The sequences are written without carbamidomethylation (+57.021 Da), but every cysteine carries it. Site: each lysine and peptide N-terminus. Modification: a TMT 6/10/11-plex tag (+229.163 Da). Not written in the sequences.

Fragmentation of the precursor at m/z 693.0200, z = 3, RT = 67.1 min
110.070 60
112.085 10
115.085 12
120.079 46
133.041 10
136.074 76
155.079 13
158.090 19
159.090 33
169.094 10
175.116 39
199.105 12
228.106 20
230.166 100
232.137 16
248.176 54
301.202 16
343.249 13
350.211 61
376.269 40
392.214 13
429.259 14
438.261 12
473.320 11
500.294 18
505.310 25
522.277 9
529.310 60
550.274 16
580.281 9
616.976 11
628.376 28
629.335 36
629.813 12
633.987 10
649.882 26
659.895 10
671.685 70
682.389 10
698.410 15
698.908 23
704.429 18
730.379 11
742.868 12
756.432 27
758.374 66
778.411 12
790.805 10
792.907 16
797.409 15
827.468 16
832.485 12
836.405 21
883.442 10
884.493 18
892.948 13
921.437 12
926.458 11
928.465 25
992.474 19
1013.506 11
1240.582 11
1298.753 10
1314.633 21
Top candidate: LGEVQAGWEDLRATM(ox)R
Match confidence: 99%
PTMs: oxidation on M15; Molecular formula: C86[13C]4H146N25[15N]O28S; Calculated mass: 2076.0625 Da; Matched intensity: 30%; Bond coverage: 8 of 15; From protein: Spectrin beta chain (Sptbn2, Q68FG2); Protein positions: 1040-1055; Taxon: Mus musculus; Order not fixed by the main ion series: G2-E3, W8-D10, L11-M15
Fragment annotation: y1 +R = 175.116, b1 +L = 343.249, b3 +GE = 529.310, b4 +V = 628.376, b5 +Q = 756.432, b6 +A = 827.468, b7 +G = 884.493, b10 +WED = 1314.633, y1-17 = 158.090, p-64^3 = 671.685, imm R-17 = 112.085, imm W = 159.090, cleaved tag = 230.166

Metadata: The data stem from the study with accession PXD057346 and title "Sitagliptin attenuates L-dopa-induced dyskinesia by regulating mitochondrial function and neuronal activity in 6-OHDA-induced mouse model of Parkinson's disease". The sample under study is from Mus musculus. Conditions of this sample: run type: fraction series; material: striatum; mixed conditions: vehicle + L-dopa and sitagliptin + L-dopa; fraction: fraction 05. The digesting enzyme was trypsin. Spectra were acquired by HCD fragmentation; the instrument was Orbitrap Exploris 240.